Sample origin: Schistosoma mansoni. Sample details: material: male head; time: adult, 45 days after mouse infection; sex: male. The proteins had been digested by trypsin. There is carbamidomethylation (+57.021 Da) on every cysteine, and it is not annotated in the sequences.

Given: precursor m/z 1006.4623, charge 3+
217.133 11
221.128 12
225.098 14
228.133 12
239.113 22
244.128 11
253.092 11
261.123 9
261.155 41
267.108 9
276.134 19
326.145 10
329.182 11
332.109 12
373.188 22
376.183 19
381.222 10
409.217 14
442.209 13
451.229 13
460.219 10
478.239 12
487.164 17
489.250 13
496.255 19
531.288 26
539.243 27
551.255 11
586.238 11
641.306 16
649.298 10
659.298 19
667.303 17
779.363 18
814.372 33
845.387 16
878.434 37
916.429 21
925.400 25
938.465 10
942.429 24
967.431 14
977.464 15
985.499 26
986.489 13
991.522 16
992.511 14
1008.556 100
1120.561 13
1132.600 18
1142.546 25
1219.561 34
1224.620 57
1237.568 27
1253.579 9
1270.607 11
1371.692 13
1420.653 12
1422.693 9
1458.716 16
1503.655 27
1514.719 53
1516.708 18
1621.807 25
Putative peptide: AVTHSYWASFSHEPFQSIQFQYDNK
Confidence: 99%
Other candidates: none
PTMs: none | Precursor mass error: -4.3 ppm | Explained intensity: 45% | Backbone bonds with an ion: 14 of 24 | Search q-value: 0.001 | Measured neutral mass: 3016.365 Da | Stretches of unproven order: A1-H4, Y6-W7, S9-S11, H12-E13, P14-F15, S17-I18, N24-K25
Fragment ions: y_2 261.155, y_3 376.183, y_4 539.243, y_5 667.303, y_6 814.372, y_7 942.429, y_9 1142.546, y_10 1270.607, y_12 1514.719, b_4 409.217, b_5 496.255, b_7 845.387, b_8 916.429, b_11 1237.568, b_13 1503.655, y_2-NH3 244.128, y_4-H2O(2+) 261.123, y_5-H2O 649.298, y_7-NH3 925.400, y_10-NH3 1253.579, b_5-H2O 478.239, b_6-H2O 641.306, b_11-H2O 1219.561, a_4 381.222, internal THS 326.145, internal QSI 329.182, internal PFQ 373.188, internal PFQS 460.219